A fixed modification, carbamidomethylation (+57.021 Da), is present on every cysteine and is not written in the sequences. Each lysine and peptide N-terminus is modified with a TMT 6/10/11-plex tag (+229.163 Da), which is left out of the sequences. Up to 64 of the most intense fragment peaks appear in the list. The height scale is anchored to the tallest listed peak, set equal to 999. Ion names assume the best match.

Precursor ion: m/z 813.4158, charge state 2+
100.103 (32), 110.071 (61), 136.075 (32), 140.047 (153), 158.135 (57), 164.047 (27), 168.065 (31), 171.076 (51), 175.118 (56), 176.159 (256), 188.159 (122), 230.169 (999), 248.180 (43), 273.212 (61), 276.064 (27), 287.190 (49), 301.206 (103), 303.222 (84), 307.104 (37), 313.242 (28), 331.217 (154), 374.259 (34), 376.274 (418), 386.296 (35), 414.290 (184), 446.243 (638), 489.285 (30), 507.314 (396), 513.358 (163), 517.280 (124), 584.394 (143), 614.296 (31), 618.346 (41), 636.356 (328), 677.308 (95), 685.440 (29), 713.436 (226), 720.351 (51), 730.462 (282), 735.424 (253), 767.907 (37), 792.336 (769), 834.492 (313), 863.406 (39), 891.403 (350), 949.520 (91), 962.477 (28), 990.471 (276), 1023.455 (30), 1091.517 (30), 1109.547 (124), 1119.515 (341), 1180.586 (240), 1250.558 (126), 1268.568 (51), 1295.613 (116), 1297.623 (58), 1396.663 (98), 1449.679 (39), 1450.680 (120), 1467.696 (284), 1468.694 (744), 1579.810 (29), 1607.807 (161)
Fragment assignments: 376.274 (y1) | 507.314 (y2) | 636.356 (y3) | 735.424 (y4) | 834.492 (y5) | 949.520 (y6) | 1109.547 (y7) | 1180.586 (y8) | 1295.613 (y9) | 331.217 (b1) | 446.243 (b2) | 517.280 (b3) | 677.308 (b4) | 792.336 (b5) | 891.403 (b6) | 990.471 (b7) | 1119.515 (b8) | 1250.558 (b9) | 618.346 (y3-H2O) | 303.222 (a1) | 489.285 (a3) | 863.406 (a6) | 962.477 (a7) | 1091.517 (a8) | 276.064 (int(CD)) | 230.169 (tag ion)
Candidates, best first:
1. TDACDVVEMK (secure, 99%)
Mods: only the fixed ones
Calculated monoisotopic mass: 1624.8206 Da
Matched intensity: 61%
Bonds covered: 9 of 9
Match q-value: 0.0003
Organism: Nematostella vectensis
Neutral mass: 1624.817 Da
Order taken from the database: none

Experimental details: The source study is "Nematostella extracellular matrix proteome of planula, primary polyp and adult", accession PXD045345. Source organism: Nematostella vectensis. Sample conditions: material: decellularized mesoglea (extracellular matrix). For digestion, trypsin was used. The instrument was Q Exactive.